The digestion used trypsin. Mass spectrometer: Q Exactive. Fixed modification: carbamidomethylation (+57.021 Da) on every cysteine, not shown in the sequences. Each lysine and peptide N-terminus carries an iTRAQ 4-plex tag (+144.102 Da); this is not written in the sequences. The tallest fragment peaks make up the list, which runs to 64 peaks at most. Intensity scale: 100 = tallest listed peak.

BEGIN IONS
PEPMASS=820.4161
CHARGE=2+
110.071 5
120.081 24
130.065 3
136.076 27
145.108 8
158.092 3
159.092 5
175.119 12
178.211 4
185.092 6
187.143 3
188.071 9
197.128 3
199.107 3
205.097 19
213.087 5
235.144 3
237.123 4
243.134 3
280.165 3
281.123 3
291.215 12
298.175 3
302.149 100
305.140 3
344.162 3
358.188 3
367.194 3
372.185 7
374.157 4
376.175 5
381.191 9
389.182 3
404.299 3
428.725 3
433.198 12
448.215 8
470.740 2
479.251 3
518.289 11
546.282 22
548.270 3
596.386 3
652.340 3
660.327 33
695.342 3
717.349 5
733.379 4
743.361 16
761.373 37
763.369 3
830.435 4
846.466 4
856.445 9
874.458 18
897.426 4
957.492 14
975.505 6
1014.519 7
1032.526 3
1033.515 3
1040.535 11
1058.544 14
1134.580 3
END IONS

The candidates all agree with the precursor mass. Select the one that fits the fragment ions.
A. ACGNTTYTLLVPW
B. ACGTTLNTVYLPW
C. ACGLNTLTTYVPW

C = ACGLNTLTTYVPW. How many b and y ions match? 4 for A, 4 for B and 9 for C.

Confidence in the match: confident
Matched peaks:
136.076 → imm Y
145.108 → tag ion
159.092 → imm W
197.128 → int VP
205.097 → y1
302.149 → y2
376.175 → b2
433.198 → b3
479.251 → int LTTY
518.289 → a4
546.282 → b4
660.327 → b5
733.379 → a6
743.361 → b6-H2O
761.373 → b6
846.466 → a7
856.445 → b7-H2O
874.458 → b7
957.492 → b8-H2O
975.505 → b8
1058.544 → b9-H2O